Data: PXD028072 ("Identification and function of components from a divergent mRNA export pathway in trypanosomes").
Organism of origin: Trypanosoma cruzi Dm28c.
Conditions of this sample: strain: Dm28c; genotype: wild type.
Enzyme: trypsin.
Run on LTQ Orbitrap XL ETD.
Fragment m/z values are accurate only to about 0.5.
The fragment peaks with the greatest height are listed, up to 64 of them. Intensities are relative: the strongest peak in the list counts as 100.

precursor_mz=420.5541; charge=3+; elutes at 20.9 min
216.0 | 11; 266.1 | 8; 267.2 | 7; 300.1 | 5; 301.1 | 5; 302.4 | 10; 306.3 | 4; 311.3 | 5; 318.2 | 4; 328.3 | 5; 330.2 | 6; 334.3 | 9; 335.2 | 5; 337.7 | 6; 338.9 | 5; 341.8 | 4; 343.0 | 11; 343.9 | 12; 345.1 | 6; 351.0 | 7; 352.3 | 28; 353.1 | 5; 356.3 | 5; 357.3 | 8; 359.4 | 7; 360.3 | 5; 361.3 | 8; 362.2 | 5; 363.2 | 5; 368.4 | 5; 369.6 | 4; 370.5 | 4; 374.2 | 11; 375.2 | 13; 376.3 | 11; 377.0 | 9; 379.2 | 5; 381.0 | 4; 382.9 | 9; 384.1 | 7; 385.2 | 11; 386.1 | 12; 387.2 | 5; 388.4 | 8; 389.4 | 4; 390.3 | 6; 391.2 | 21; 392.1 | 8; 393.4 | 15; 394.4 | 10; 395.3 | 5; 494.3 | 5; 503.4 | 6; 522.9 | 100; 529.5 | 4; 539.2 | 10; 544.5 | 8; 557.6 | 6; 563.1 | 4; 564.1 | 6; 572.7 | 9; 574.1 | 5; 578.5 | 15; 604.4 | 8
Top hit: NTPEDVTEVKK
Chance of being right: 95%
Mods: none; Molecular formula: C53H90N14O21; Cleavages seen: 5 of 10; Residues the ladder does not order: N1-T2, P3-D5, V9-K11
Peaks accounted for:
mz,ion
374.2,y3 +VKK
503.4,y4 +E
604.4,y5 +T
352.3,y6²⁺ +V
522.9,y9²⁺ +PED
216.0,b2 +NT
357.3,y3-NH3